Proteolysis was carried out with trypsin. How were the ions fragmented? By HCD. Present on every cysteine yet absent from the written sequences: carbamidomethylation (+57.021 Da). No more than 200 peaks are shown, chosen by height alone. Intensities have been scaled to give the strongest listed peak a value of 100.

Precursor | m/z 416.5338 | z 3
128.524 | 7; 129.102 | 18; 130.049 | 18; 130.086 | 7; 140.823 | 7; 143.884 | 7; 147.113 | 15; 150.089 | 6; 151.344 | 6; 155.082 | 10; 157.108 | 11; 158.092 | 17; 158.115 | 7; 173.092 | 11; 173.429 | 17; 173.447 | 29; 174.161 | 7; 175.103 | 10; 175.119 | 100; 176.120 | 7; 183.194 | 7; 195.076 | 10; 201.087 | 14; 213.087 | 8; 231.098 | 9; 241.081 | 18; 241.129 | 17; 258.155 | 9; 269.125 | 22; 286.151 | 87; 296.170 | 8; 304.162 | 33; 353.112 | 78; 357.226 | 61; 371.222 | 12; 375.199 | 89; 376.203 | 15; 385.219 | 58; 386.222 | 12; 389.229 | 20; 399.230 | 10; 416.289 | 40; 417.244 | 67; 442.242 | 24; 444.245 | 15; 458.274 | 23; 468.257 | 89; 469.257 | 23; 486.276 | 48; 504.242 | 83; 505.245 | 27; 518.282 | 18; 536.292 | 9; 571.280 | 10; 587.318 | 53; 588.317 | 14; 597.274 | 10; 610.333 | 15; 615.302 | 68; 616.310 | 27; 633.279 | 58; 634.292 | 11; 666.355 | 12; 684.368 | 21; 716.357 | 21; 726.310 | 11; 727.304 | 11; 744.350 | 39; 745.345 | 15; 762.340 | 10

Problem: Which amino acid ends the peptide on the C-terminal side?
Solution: That is arginine (R).

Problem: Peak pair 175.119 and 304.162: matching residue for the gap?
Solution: Measured gap 129.043 versus residue mass 129.043: a match to glutamate (E).

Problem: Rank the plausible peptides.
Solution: REVTEEEAER (99%)

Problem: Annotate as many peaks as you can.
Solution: 157.108 = y1-18; 158.092 = y1-17; 173.092 = int(EA-28); 175.119 = y1; 201.087 = int(EA); 213.087 = int(TE-18); 231.098 = int(TE); 258.155 = a2; 269.125 = b2-17; 286.151 = b2; 304.162 = y2; 357.226 = a3; 375.199 = y3; 376.203 = y3 13C; 385.219 = b3; 386.222 = b3 13C; 468.257 = b4-18; 469.257 = b4-18 13C; 504.242 = y4; 505.245 = y4 13C; 633.279 = y5; 716.357 = a6; 744.350 = b6

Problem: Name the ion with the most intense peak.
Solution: The signal at m/z 175.119 is annotated y1: the last residue (R), charge 1+.

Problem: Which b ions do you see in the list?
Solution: b2, b3 and b6.

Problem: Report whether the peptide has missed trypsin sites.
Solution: Uncut after R1; total 1.